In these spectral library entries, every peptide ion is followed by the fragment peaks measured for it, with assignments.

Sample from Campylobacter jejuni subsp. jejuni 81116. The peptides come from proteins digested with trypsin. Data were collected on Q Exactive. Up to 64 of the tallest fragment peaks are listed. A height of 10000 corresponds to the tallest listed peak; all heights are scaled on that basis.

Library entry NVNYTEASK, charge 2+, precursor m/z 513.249
mz 101.077 intens 631
mz 102.055 intens 1044 (imm E)
mz 110.072 intens 2642
mz 116.070 intens 295
mz 120.081 intens 564
mz 124.076 intens 257
mz 127.087 intens 1868
mz 129.099 intens 5122
mz 130.071 intens 2037
mz 136.076 intens 1559 (imm Y)
mz 139.069 intens 257
mz 141.100 intens 2573
mz 147.102 intens 2350
mz 157.088 intens 676
mz 159.077 intens 327
mz 167.090 intens 378
mz 169.101 intens 2710
mz 171.098 intens 455
mz 173.116 intens 565
mz 175.114 intens 1831
mz 181.088 intens 345
mz 186.124 intens 10000 (a2)
mz 195.096 intens 345
mz 197.098 intens 564
mz 199.096 intens 709
mz 201.112 intens 343
mz 203.073 intens 500
mz 209.105 intens 414 (y4-NH3++)
mz 214.119 intens 2133 (b2)
mz 217.086 intens 435
mz 231.106 intens 651
mz 234.144 intens 1213 (y2)
mz 241.082 intens 523
mz 242.121 intens 297
mz 250.119 intens 803
mz 258.137 intens 909
mz 274.186 intens 738
mz 278.113 intens 817
mz 294.108 intens 324
mz 300.119 intens 289
mz 302.139 intens 376
mz 305.182 intens 1738 (y3)
mz 309.151 intens 1281
mz 361.149 intens 518 (internal NYT-H2O)
mz 379.161 intens 282 (internal NYT)
mz 389.196 intens 283
mz 391.194 intens 605
mz 402.281 intens 842
mz 416.216 intens 432 (y4-H2O)
mz 434.225 intens 1153 (y4)
mz 461.218 intens 305
mz 488.215 intens 290
mz 508.754 intens 948
mz 520.236 intens 667
mz 535.274 intens 1790 (y5)
mz 617.290 intens 2285
mz 646.355 intens 435
mz 698.335 intens 1735 (y6)
mz 718.812 intens 450
mz 795.353 intens 1064 (y7-NH3)
mz 804.428 intens 481
mz 812.378 intens 5244 (y7)
mz 919.436 intens 718
mz 921.432 intens 2086
Confidence: high, 99%

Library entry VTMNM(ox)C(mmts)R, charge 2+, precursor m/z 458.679
mz 101.076 intens 1539
mz 102.053 intens 845
mz 104.053 intens 2825 (imm M)
mz 110.072 intens 7778
mz 112.086 intens 1240 (imm R-NH3)
mz 116.070 intens 942
mz 120.081 intens 3745
mz 128.107 intens 5190
mz 129.099 intens 5454
mz 130.072 intens 2942
mz 133.061 intens 1058
mz 136.076 intens 1992
mz 138.087 intens 1434
mz 143.090 intens 681
mz 147.105 intens 2886
mz 155.106 intens 1970
mz 157.102 intens 3560
mz 159.087 intens 724
mz 167.072 intens 1108
mz 173.127 intens 7261 (a2)
mz 175.119 intens 4080 (y1)
mz 181.085 intens 899
mz 183.129 intens 2391
mz 185.129 intens 1392
mz 187.126 intens 1354
mz 199.160 intens 2335
mz 201.119 intens 3118
mz 205.101 intens 2048
mz 213.129 intens 933
mz 215.118 intens 1259
mz 217.121 intens 786
mz 219.139 intens 1229
mz 221.108 intens 1063
mz 227.161 intens 1539
mz 232.125 intens 851
mz 235.120 intens 1040
mz 239.115 intens 837
mz 244.156 intens 1487
mz 246.126 intens 1105
mz 249.115 intens 1061
mz 258.137 intens 1088
mz 266.128 intens 1411
mz 278.150 intens 1068
mz 285.152 intens 1129
mz 314.651 intens 1477
mz 324.115 intens 1176 (y2)
mz 363.178 intens 1372
mz 430.257 intens 698
mz 432.234 intens 1044
mz 455.156 intens 900
mz 504.169 intens 1003
mz 521.199 intens 4734 (y4-CH4SO)
mz 529.309 intens 1125
mz 570.204 intens 1957
mz 578.218 intens 1798
mz 585.193 intens 4458 (y4)
mz 652.236 intens 10000 (y5-CH4SO)
mz 654.226 intens 1324
mz 670.342 intens 1409
mz 679.264 intens 1479
mz 716.234 intens 3955 (y5)
mz 718.225 intens 936
mz 753.282 intens 7881 (y6-CH4SO)
mz 817.289 intens 3250 (y6)
Confidence: fairly high, 85%
Other possibilities: VTM(ox)NMC(mmts)R, very low, 15%

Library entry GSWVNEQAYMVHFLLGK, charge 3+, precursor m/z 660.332
mz 102.054 intens 1148 (imm E)
mz 110.072 intens 3254 (imm H)
mz 120.081 intens 2644 (imm F)
mz 127.076 intens 490
mz 130.073 intens 2480
mz 132.081 intens 748
mz 136.076 intens 1566 (imm Y)
mz 147.106 intens 1971
mz 155.087 intens 569
mz 159.092 intens 10000 (imm W)
mz 169.121 intens 2209
mz 171.133 intens 611
mz 175.108 intens 487
mz 183.129 intens 1306
mz 187.098 intens 1835
mz 197.128 intens 2573
mz 199.108 intens 3638
mz 204.134 intens 1592 (y2)
mz 209.117 intens 665
mz 211.123 intens 770
mz 217.127 intens 798
mz 221.128 intens 776
mz 227.100 intens 6836
mz 229.127 intens 3623
mz 237.135 intens 582
mz 244.107 intens 1334
mz 246.147 intens 646
mz 247.128 intens 843
mz 258.150 intens 1154
mz 261.141 intens 518
mz 285.134 intens 817
mz 295.153 intens 649
mz 296.197 intens 2896
mz 313.129 intens 1919 (b3-H2O)
mz 317.218 intens 934 (y3)
mz 326.171 intens 578
mz 331.139 intens 607 (b3)
mz 342.181 intens 1686
mz 344.181 intens 7510
mz 358.203 intens 625
mz 372.151 intens 734 (internal NEQ)
mz 395.265 intens 910
mz 400.161 intens 1246
mz 427.271 intens 705
mz 455.267 intens 2114
mz 492.318 intens 596
mz 528.770 intens 1742
mz 555.340 intens 747
mz 577.367 intens 640 (y5)
mz 583.322 intens 3845
mz 637.371 intens 496
mz 645.342 intens 564 (y11-NH3++)
mz 714.430 intens 1407 (y6)
mz 736.442 intens 1842
mz 813.496 intens 620 (y7)
mz 820.399 intens 611
mz 849.523 intens 901
mz 878.512 intens 916
mz 919.469 intens 696
mz 926.497 intens 1025
mz 944.533 intens 1061 (y8)
mz 977.576 intens 1449
mz 1107.601 intens 1198 (y9)
mz 1178.638 intens 948 (y10)
Confidence: high, 99%

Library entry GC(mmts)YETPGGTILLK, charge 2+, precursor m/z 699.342
mz 101.076 intens 403
mz 102.055 intens 401 (imm E)
mz 110.072 intens 1550
mz 119.049 intens 392
mz 120.080 intens 1760
mz 122.009 intens 372
mz 124.040 intens 394
mz 129.099 intens 2010
mz 130.080 intens 1169
mz 131.022 intens 412
mz 136.076 intens 10000 (imm Y)
mz 141.077 intens 359
mz 147.107 intens 1724
mz 155.087 intens 631
mz 159.087 intens 632
mz 169.118 intens 347
mz 171.113 intens 721
mz 175.114 intens 623
mz 179.031 intens 485 (a2)
mz 181.075 intens 355
mz 183.139 intens 696
mz 185.108 intens 401
mz 187.088 intens 758
mz 195.106 intens 444
mz 199.109 intens 732
mz 205.077 intens 446
mz 207.026 intens 347 (b2)
mz 213.097 intens 805
mz 216.098 intens 1149 (internal GGT)
mz 221.125 intens 476
mz 227.122 intens 519
mz 235.098 intens 571
mz 244.142 intens 834
mz 249.116 intens 450
mz 254.149 intens 358
mz 260.190 intens 486
mz 265.118 intens 828
mz 285.091 intens 715
mz 293.114 intens 1689
mz 295.142 intens 1161
mz 313.139 intens 1410
mz 318.147 intens 427
mz 329.182 intens 365 (internal GGTI)
mz 341.150 intens 537
mz 366.190 intens 375
mz 373.282 intens 649 (y3)
mz 394.165 intens 516
mz 398.241 intens 547
mz 399.758 intens 753 (y8++)
mz 414.220 intens 361
mz 426.229 intens 1285
mz 511.323 intens 646
mz 521.308 intens 547
mz 539.320 intens 1077 (internal PGGTIL)
mz 574.205 intens 1111
mz 617.292 intens 537
mz 701.462 intens 613 (y7)
mz 786.448 intens 571
mz 798.508 intens 4504 (y8)
mz 899.552 intens 1552 (y9)
mz 939.363 intens 703
mz 1000.581 intens 435
mz 1028.600 intens 522 (y10)
mz 1071.614 intens 559
Confidence: high, 99%

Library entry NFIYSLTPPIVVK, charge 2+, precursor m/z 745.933
mz 101.071 intens 834
mz 103.054 intens 568
mz 110.072 intens 2734
mz 116.071 intens 740
mz 120.081 intens 7881 (imm F)
mz 129.094 intens 2886
mz 130.069 intens 2078
mz 136.076 intens 3909 (imm Y)
mz 141.088 intens 651
mz 147.109 intens 1786
mz 159.093 intens 1042
mz 169.114 intens 1359
mz 173.128 intens 646
mz 175.098 intens 1649
mz 183.129 intens 3259
mz 186.093 intens 3528
mz 187.133 intens 1174
mz 195.110 intens 694
mz 197.128 intens 934
mz 200.109 intens 2893
mz 211.143 intens 2014
mz 213.139 intens 1892
mz 215.137 intens 922
mz 217.107 intens 2544
mz 223.146 intens 1000
mz 227.092 intens 2434
mz 229.149 intens 3057
mz 234.124 intens 10000 (a2)
mz 244.139 intens 2101
mz 249.160 intens 917
mz 251.138 intens 1686
mz 262.118 intens 6353 (b2)
mz 278.138 intens 497
mz 283.117 intens 4243
mz 299.158 intens 632
mz 301.115 intens 4609
mz 308.188 intens 1885
mz 311.143 intens 714
mz 316.166 intens 1221
mz 323.167 intens 749
mz 355.176 intens 565
mz 358.175 intens 960 (b3-NH3)
mz 365.201 intens 687
mz 375.203 intens 4456 (b3)
mz 384.151 intens 1602
mz 394.138 intens 1614
mz 407.260 intens 2639
mz 412.144 intens 5552
mz 461.285 intens 670
mz 487.251 intens 643
mz 506.333 intens 1290 (internal PPIVV)
mz 508.308 intens 583
mz 527.280 intens 1960
mz 555.386 intens 752 (y5)
mz 559.212 intens 1137
mz 594.288 intens 678
mz 652.439 intens 8774 (y6)
mz 753.486 intens 2496 (y7)
mz 849.445 intens 687
mz 866.572 intens 997 (y8)
mz 918.436 intens 1043
mz 953.603 intens 2255 (y9)
mz 1116.665 intens 3323 (y10)
mz 1229.749 intens 820 (y11)
Confidence: high, 99%